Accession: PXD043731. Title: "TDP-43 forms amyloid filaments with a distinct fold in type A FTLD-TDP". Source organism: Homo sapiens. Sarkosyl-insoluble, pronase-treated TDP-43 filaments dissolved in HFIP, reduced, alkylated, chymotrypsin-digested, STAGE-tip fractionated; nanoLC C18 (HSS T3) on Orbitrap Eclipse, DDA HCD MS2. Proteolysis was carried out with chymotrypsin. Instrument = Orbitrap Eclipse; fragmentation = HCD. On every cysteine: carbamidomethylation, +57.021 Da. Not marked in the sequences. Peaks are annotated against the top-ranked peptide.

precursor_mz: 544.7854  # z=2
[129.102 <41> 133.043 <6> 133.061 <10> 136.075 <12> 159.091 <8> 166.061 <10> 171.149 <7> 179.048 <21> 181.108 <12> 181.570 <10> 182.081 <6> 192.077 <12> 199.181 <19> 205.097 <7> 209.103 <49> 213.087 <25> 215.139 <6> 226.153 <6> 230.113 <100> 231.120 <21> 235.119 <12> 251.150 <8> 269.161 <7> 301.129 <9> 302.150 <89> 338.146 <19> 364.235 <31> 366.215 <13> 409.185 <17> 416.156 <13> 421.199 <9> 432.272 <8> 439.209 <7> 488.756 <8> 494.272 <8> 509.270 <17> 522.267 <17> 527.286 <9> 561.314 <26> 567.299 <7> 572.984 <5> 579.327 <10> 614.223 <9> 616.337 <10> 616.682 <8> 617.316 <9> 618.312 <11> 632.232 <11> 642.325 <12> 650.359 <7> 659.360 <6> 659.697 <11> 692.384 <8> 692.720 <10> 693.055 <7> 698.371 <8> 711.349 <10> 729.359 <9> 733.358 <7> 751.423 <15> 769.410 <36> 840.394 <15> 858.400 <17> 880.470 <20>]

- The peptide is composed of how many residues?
  It contains 9 residues.

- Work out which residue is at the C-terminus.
  W (tryptophan).

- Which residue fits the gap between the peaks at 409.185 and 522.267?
  The difference is 113.082, which corresponds to leucine or isoleucine (L/I), residue mass 113.084.

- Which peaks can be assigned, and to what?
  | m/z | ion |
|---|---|
| 205.097 | y1 +W |
| 302.150 | y2 +P |
| 439.209 | y3 +H |
| 567.299 | y4 +K |
| 751.423 | y6 +AL |
| 880.470 | y7 +E |
| 509.270 | y8++ +H |
| 209.103 | b2 +AH |
| 338.146 | b3 +E |
| 409.185 | b4 +A |
| 522.267 | b5 +L |
| 650.359 | b6 +K |
| 421.199 | y3-H2O |
| 769.410 | b7-H2O |
| 181.108 | a2 |
| 494.272 | a5 |
| 159.091 | imm. W |

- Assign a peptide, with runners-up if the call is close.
  AHEALKHPW
Match probability: 99%

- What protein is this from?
  Calcium/calmodulin-dependent protein kinase type II subunit beta (CAMK2B, Q13554), residues 263 to 271.

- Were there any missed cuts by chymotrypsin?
  Count: 1. Location: after L5.

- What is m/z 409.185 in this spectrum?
  Peak m/z 409.185 -> b4: the first 4 residues (AHEA), charge 1+.

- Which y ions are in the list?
  y1, y2, y3, y4, y6, y7 and y8.